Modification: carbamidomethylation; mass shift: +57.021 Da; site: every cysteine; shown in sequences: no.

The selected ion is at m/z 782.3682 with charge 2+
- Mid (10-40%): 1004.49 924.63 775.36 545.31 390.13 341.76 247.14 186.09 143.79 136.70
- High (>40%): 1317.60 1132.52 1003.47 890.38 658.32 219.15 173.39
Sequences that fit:
  VFGQELDDDGN[Deamidated]VVR (85%)
Mods: deamidation on N11
Formula: C66H102N18O26
Monoisotopic mass: 1562.7213 Da
Precursor mass error: +0.4 ppm
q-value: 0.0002
From protein: Transcription termination/antitermination protein NusA (nusA, A0A0D8FWS4)
Residues: 61-74
Neutral mass: 1562.722 Da
Matched peaks: 1317.60 [y12] | 1003.47 [y9] | 890.38 [y8] | 1132.52 [y10] | 219.15 [a2] | 545.31 [y5] | 775.36 [y7] | 186.09 [internal-GQ] | 247.14 [b2]

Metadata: Source organism: Ferrimicrobium acidiphilum DSM 19497. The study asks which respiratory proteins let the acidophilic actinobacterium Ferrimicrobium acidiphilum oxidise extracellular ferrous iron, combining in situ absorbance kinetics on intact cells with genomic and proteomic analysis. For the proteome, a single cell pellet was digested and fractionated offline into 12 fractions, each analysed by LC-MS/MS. The peptides come from proteins digested with trypsin. Instrument: Orbitrap Fusion; fragmentation: HCD.